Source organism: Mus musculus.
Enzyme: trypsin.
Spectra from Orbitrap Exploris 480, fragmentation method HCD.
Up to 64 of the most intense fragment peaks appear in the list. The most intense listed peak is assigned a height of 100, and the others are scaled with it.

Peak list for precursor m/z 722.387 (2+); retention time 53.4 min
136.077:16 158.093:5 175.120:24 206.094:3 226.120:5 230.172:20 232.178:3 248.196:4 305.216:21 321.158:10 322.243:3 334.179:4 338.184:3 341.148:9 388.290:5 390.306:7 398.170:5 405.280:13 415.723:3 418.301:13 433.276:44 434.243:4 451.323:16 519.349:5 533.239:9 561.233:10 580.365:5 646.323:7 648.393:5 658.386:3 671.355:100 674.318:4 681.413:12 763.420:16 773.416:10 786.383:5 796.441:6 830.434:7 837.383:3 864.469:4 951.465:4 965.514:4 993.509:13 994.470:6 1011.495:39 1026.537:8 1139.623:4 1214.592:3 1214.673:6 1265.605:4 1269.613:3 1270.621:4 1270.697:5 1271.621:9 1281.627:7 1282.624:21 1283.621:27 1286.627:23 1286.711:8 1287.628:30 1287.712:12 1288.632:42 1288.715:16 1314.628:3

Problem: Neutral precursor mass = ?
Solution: Evaluating 2 × (m/z − 1.00728) gives 1442.759 Da.

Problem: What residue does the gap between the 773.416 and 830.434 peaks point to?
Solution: Gap: 57.018 | Match: glycine (G) | Residue mass: 57.021

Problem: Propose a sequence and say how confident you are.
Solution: (+304.21)-QPQDGYLYR - 99%

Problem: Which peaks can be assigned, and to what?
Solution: 136.077 imm. Y, 158.093 y1-NH3, 175.120 y1, 226.120 internal PQ, 305.216 cleaved tag, 321.158 y2-NH3, 334.179 internal GYL, 338.184 y2, 341.148 internal PQD, 398.170 internal PQDG, 405.280 a1, 433.276 b1, 434.243 y3-NH3, 561.233 internal PQDGY, 658.386 b3, 671.355 y5, 674.318 internal PQDGYL, 773.416 b4, 786.383 y6, 830.434 b5, 993.509 b6, 994.470 y8-NH3, 1011.495 y8
Probably mixed in: (+304.21)-LTEDTEK(+304.21) (2+), giving 451.323 y1, 519.349 b2, 580.365 y2, 648.393 b3, 681.413 y3, 763.420 b4, 796.441 y4, 864.469 b5, 1026.537 y6